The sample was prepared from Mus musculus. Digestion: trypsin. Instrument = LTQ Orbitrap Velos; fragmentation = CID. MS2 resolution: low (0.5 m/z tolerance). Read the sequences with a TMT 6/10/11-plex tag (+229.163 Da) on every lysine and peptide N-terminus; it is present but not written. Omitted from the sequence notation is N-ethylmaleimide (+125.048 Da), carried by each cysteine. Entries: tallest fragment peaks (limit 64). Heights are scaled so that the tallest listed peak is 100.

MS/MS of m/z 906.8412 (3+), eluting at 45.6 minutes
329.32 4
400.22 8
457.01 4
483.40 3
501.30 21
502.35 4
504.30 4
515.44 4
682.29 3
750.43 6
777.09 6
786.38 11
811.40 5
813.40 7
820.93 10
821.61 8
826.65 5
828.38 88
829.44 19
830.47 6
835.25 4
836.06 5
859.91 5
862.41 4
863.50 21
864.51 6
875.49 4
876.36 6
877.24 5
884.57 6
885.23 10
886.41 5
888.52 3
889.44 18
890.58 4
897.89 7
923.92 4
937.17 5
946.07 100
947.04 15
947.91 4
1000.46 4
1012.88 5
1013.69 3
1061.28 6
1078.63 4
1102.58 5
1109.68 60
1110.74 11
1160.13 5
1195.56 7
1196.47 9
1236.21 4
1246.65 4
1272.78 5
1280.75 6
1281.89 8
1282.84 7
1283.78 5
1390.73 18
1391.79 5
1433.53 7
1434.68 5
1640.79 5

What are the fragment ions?
| m/z | ion |
|---|---|
| 946.07 | b14^2+ |
| 828.38 | y7 |
| 1109.68 | y18^2+ |
| 501.30 | b3 |
| 829.44 | y7 M+1 |
| 885.23 | y13^2+ |
| 820.93 | y12^2+ |
| 400.22 | b2 |
| 1195.56 | y20^2+ |
| 1061.28 | y17^2+ |
| 1640.79 | y12 |
| 1102.58 | b17^2+ |
| 811.40 | y7-NH3 |
| 1272.78 | b20^2+ |
| 859.91 | b12^2+ |
| 1160.13 | y19^2+ |
| 1078.63 | b9 |
| 329.32 | b1 |
| 502.35 | b3 M+1 |
| 1000.46 | y9 |
| 888.52 | b13^2+ |

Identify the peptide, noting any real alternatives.
VATPPPSAQPWKGDPSEQLVR, probability 99%

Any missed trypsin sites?
Count: 1. Location: after K12.

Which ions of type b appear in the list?
b1, b2, b3, b9, b12, b13, b14, b17 and b20.